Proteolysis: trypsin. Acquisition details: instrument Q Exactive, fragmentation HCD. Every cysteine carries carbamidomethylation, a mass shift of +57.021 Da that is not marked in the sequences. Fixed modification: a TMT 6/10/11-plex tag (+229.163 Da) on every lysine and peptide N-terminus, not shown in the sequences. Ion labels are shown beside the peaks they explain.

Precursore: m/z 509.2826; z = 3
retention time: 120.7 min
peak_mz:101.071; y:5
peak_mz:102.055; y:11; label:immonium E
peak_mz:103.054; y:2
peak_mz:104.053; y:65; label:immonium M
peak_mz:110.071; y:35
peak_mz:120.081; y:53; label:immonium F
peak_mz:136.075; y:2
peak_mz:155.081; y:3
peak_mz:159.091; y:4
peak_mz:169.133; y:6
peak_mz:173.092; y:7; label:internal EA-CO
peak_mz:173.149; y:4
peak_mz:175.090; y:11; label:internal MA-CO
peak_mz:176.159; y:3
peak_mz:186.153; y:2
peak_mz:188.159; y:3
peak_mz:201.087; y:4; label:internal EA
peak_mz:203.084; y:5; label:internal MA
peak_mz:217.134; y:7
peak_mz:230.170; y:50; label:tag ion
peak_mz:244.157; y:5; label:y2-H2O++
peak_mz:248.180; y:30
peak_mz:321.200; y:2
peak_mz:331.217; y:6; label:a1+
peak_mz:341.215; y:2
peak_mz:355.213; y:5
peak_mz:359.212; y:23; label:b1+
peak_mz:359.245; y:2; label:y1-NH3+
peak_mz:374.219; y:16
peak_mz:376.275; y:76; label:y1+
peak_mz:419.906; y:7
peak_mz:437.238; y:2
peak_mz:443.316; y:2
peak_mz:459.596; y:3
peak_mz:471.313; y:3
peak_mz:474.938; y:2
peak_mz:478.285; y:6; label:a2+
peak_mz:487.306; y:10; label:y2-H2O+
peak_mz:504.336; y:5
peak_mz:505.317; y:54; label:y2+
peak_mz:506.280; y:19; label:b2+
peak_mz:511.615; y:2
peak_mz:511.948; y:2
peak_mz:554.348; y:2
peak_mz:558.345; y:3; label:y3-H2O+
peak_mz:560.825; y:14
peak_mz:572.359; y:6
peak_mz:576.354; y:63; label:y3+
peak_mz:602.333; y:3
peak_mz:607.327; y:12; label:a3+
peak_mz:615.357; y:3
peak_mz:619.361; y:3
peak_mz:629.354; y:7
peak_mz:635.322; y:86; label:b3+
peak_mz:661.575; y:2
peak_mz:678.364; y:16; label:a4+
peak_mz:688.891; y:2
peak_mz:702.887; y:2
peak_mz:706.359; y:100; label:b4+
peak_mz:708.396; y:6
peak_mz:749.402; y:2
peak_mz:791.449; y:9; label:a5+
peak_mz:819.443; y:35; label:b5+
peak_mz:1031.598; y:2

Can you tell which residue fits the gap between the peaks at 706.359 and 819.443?
gap=113.084; residue=leucine or isoleucine (L/I); residue mass=113.084

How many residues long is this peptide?
9 residues long.

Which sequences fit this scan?
#1 EFEALMAEK, probability 99%